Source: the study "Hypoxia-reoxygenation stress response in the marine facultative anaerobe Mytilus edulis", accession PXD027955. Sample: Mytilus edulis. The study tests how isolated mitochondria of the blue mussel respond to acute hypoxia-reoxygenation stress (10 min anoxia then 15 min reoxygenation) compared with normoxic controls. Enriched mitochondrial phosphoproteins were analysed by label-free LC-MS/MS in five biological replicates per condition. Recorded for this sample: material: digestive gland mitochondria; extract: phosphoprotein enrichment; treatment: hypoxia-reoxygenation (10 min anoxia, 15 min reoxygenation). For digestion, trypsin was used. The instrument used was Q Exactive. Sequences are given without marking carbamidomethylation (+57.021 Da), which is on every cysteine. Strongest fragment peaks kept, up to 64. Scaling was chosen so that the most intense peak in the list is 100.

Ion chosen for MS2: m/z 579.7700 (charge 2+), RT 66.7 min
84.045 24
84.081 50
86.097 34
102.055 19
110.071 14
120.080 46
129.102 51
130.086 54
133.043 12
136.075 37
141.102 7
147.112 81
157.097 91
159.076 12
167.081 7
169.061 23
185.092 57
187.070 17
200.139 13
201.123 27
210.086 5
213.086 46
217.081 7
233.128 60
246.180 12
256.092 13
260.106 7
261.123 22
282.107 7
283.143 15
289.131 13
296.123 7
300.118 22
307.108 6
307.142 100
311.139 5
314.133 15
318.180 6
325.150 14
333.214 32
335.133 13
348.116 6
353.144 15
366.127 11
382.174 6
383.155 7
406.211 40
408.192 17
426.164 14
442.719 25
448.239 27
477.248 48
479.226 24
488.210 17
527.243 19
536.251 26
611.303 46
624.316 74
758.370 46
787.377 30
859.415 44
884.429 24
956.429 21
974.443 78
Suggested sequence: SPDTFYDSVK 99%
PTMs: none; Monoisotopic mass: 1157.5241 Da; Precursor error: +1.2 ppm; Explained intensity: 56%; Bond coverage: 9 of 9; Observed mass: 1157.525 Da; Order taken from the database: none
Peaks accounted for:
| m/z | ion |
|---|---|
| 84.081 | K-NH3 immonium |
| 120.080 | F immonium |
| 129.102 | y1-H2O |
| 130.086 | y1-NH3 |
| 136.075 | Y immonium |
| 147.112 | y1 |
| 157.097 | a2 |
| 167.081 | b2-H2O |
| 185.092 | b2 |
| 213.086 | internal-PD |
| 217.081 | internal-DT |
| 246.180 | y2 |
| 282.107 | b3-H2O |
| 283.143 | internal-FY-CO |
| 296.123 | internal-PDT-H2O |
| 300.118 | b3 |
| 311.139 | internal-FY |
| 314.133 | internal-PDT |
| 333.214 | y3 |
| 348.116 | internal-YDS-H2O |
| 366.127 | internal-YDS |
| 383.155 | b4-H2O |
| 426.164 | internal-FYD |
| 448.239 | y4 |
| 527.243 | y9-H2O²⁺ |
| 536.251 | y9²⁺ |
| 611.303 | y5 |
| 758.370 | y6 |
| 859.415 | y7 |
| 956.429 | y8-H2O |
| 974.443 | y8 |